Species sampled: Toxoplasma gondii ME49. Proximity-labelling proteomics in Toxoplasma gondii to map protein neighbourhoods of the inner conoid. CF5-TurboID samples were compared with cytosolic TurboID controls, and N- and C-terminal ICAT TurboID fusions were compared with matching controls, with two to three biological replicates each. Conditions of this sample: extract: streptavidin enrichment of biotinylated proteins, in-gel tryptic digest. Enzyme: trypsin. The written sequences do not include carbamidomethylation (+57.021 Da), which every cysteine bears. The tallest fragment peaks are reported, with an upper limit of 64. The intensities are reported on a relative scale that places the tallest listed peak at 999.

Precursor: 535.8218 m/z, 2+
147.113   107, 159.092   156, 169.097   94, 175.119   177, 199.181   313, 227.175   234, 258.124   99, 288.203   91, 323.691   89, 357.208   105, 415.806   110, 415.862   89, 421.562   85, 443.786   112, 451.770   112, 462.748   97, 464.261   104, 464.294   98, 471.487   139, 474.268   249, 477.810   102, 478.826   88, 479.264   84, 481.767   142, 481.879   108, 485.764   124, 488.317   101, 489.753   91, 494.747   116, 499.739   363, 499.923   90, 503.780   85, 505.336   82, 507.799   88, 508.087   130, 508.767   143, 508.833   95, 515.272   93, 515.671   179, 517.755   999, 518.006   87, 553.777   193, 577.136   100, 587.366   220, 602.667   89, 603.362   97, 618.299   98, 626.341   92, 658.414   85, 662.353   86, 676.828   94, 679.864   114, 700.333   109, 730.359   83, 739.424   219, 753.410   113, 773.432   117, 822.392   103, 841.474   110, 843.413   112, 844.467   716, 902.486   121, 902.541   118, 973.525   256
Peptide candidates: {"LLAWLDAIR": "98%"}
Mods: none
Formula: C51H83N13O12
Backbone bonds with an ion: 5 of 8
From protein: Proteasome activator Blm10 mid region domain-containing protein (TGME49_242890, S8GF32)
Position in protein: 2403-2411
Species: Toxoplasma gondii
Measured neutral mass: 1069.629 Da
Residues the ladder does not order: W4-L5, D6-A7
Explained peaks:
147.113   107 unknown, 159.092   156 imm(W), 169.097   94 unknown, 175.119   177 y1, 199.181   313 a2, 227.175   234 b2, 258.124   99 unknown, 288.203   91 y2, 323.691   89 unknown, 357.208   105 unknown, 415.806   110 unknown, 415.862   89 unknown, 421.562   85 unknown, 443.786   112 unknown, 451.770   112 unknown, 462.748   97 unknown, 464.261   104 unknown, 464.294   98 unknown, 471.487   139 unknown, 474.268   249 y4, 477.810   102 unknown, 478.826   88 unknown, 479.264   84 unknown, 481.767   142 unknown, 481.879   108 unknown, 485.764   124 unknown, 488.317   101 unknown, 489.753   91 unknown, 494.747   116 unknown, 499.739   363 unknown, 499.923   90 unknown, 503.780   85 unknown, 505.336   82 unknown, 507.799   88 unknown, 508.087   130 unknown, 508.767   143 unknown, 508.833   95 unknown, 515.272   93 unknown, 515.671   179 unknown, 517.755   999 unknown, 518.006   87 unknown, 553.777   193 unknown, 577.136   100 unknown, 587.366   220 unknown, 602.667   89 unknown, 603.362   97 unknown, 618.299   98 unknown, 626.341   92 unknown, 658.414   85 unknown, 662.353   86 unknown, 676.828   94 unknown, 679.864   114 unknown, 700.333   109 unknown, 730.359   83 unknown, 739.424   219 unknown, 753.410   113 unknown, 773.432   117 y6, 822.392   103 unknown, 841.474   110 unknown, 843.413   112 unknown, 844.467   716 y7, 902.486   121 unknown, 902.541   118 unknown, 973.525   256 unknown